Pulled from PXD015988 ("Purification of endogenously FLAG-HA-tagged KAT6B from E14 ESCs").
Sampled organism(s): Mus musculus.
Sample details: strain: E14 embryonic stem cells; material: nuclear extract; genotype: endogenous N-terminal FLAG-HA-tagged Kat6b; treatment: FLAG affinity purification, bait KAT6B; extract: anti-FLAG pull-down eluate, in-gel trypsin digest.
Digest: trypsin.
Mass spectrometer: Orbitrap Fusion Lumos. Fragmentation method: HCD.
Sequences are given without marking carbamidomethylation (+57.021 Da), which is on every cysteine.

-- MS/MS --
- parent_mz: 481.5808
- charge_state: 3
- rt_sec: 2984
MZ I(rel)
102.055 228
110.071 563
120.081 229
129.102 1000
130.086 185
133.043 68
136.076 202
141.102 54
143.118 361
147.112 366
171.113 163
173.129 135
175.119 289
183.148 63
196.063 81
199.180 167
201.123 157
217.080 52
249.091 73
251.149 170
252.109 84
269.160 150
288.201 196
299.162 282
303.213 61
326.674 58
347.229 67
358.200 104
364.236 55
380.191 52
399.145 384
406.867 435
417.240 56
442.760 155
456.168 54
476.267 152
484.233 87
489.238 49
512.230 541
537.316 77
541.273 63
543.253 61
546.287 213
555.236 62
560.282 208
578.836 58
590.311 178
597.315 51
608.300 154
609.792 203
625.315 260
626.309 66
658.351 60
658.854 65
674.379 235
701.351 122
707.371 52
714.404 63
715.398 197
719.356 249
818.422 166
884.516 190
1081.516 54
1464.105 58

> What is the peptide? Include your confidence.
CTHLIVEENTVK
Probability correct: 98%

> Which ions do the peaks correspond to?
147.112 [y1], 347.229 [y3], 590.311 [y5], 719.356 [y6], 818.422 [y7], 399.145 [b3], 512.230 [b4], 625.315 [b5], 129.102 [y1-H2O], 130.086 [y1-NH3], 701.351 [y6-H2O], 133.043 [a1], 484.233 [a4], 597.315 [a5], 364.236 [internal HLI], 102.055 [imm. E], 110.071 [imm. H]

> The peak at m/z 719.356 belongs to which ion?
That peak, m/z 719.356, is y6: the last 6 residues (EENTVK), charge 1+.

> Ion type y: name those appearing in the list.
y1, y3, y5, y6 and y7.

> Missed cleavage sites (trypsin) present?
No.